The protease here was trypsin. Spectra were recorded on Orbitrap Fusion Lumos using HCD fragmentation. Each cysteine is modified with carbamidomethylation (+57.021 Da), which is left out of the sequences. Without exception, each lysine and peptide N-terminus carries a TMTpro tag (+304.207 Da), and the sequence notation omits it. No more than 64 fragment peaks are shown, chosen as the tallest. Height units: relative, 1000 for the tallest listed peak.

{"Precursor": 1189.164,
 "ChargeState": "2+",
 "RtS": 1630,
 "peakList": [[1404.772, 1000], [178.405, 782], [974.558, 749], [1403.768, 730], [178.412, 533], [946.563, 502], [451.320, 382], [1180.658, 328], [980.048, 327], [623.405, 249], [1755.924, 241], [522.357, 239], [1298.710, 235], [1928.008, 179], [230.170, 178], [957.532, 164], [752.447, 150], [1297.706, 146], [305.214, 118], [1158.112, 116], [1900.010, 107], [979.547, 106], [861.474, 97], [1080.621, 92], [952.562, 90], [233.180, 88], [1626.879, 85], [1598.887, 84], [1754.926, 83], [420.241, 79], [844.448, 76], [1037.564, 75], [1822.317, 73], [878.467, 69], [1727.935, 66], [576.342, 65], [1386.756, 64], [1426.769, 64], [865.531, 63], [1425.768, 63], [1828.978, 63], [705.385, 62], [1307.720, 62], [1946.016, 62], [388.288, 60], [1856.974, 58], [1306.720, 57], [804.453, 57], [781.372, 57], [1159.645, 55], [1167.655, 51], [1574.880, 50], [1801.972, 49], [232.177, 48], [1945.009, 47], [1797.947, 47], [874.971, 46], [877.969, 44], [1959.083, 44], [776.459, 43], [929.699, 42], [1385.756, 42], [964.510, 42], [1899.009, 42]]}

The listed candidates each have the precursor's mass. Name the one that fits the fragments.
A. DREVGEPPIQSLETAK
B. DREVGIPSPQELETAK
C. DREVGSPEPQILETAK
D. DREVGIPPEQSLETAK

DREVGIPPEQSLETAK, candidate D. Tally of matched b and y ions: 18 for A, 17 for B, 14 for C and 21 for D.

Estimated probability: 0.99
Explained peaks:
305.214: tag ion
420.241: b1
451.320: y1
522.357: y2
576.342: b2
623.405: y3
705.385: b3
752.447: y4
776.459: a4
804.453: b4
844.448: b5-NH3
861.474: b5
865.531: y5
877.969: b13++
878.467: b13++ isotope
946.563: a6
952.562: y6
957.532: b6-NH3
974.558: b6
979.547: y15++
1080.621: y7
1180.658: p-NH3++
1297.706: b9
1306.720: y9
1307.720: y9 isotope
1385.756: y10-H2O
1386.756: y10-H2O isotope
1403.768: y10
1404.772: y10 isotope
1425.768: b10
1426.769: b10 isotope
1754.926: b13
1801.972: y14